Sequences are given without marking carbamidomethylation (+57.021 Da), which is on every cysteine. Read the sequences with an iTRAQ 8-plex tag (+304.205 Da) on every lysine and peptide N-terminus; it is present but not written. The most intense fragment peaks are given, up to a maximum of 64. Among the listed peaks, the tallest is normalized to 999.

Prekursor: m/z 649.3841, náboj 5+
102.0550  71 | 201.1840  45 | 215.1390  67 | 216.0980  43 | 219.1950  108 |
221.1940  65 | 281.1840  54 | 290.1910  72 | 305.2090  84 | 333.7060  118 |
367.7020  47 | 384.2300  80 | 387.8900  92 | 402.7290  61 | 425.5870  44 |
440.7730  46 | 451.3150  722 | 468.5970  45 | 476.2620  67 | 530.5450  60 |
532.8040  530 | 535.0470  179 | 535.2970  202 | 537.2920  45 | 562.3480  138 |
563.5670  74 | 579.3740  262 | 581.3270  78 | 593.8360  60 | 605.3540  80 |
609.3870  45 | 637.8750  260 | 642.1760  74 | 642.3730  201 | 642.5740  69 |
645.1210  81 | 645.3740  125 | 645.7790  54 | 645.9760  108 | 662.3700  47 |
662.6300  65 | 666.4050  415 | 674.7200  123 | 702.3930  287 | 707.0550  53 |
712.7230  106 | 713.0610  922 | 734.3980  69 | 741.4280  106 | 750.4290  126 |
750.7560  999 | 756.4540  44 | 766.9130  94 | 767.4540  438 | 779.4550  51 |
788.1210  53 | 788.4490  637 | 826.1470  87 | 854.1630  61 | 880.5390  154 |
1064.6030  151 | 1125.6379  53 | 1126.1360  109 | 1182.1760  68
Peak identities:
| m/z | ion |
|---|---|
| 451.3150 | y1 +K |
| 579.3740 | y2 +Q |
| 290.1910 | y2 2+ |
| 666.4050 | y3 +S |
| 333.7060 | y3 2+ |
| 767.4540 | y4 +T |
| 384.2300 | y4 2+ |
| 880.5390 | y5 +I |
| 440.7730 | y5 2+ |
| 402.7290 | b4 2+ |
| 476.2620 | b5 2+ +F |
| 1064.6030 | b6 +L |
| 532.8040 | b6 2+ |
| 581.3270 | b7 2+ +P |
| 637.8750 | b8 2+ +L |
| 702.3930 | b9 2+ +E |
| 766.9130 | b10 2+ +E |
| 674.7200 | b12 3+ +GK |
| 713.0610 | b13 3+ +D |
| 1125.6379 | b14 2+ +L |
| 750.7560 | b14 3+ |
| 1182.1760 | b15 2+ +I |
| 788.4490 | b15 3+ |
| 826.1470 | b16 3+ +I |
| 562.3480 | y2-NH3 |
| 750.4290 | y4-NH3 |
| 645.7790 | prec-H2O 5+ |
| 645.9760 | prec-NH3 5+ |
| 215.1390 | int(IT) |
| 216.0980 | int(SQ) |
| 605.3540 | int(GKD) |
| 734.3980 | int(EGKD) |
| 102.0550 | imm. E |
| 305.2090 | cleaved tag |
| 1126.1360 | b14 2+ M+1 |
Candidates: {"RVEDFLPLEEGKDLIITSQK": "very strong"}
Mods: only the fixed ones; Calculated mass: 3241.8690 Da; Mass error: +4.7 ppm; Protein match: Galactosyl transferase GMA12/MNN10 family protein (PHATRDRAFT_33757, B7FTS4); Position in protein: 178-197; Species: Phaeodactylum tricornutum; Neutral mass: 3241.884 Da

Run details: Organism of origin: Phaeodactylum tricornutum. Conditions of this sample: material: cells. Proteolysis was carried out with trypsin. MS instrument: LTQ Orbitrap Velos.